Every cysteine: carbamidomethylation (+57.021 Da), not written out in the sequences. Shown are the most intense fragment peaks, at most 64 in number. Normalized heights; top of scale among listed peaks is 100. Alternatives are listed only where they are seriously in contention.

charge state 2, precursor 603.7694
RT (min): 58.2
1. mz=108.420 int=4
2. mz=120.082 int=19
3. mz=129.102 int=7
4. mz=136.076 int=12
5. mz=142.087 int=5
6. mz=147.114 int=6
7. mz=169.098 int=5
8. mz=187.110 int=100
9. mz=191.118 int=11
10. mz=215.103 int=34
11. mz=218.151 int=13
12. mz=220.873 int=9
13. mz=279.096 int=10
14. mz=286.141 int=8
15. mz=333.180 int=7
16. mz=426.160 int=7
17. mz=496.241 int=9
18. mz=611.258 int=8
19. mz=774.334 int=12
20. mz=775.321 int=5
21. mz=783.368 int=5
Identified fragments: 147.11 [y1], 218.15 [y2], 333.18 [y3], 496.24 [y4], 611.26 [y5], 774.33 [y6], 215.10 [b2], 286.14 [b3], 129.10 [y1-H2O], 187.11 [a2], 279.10 [internal YD], 120.08 [immonium F], 136.08 [immonium Y]
Best hit: DVAFYDYDAK
Confidence: 0.99
Mods: none | Molecular formula: C56H75N11O19 | Monoisotopic mass: 1205.5241 Da | Cleavages seen: 8 of 9 | Protein match: D-alanine--D-alanine ligase (ddl, Q04J98) | Residues: 236-245 | Species: Streptococcus pneumoniae | Neutral mass: 1205.524 Da

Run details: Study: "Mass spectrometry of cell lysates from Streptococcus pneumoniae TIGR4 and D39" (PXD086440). Species listed for the study: Streptococcus pneumoniae TIGR4 and Streptococcus pneumoniae D39. Experimental condition: strain: D39; genotype: wild type; material: cell lysate; extract: size-exclusion fractions 4-5, >10 kDa, SDS-PAGE band. Enzyme used for proteolysis: trypsin. Acquisition was done on Q Exactive HF.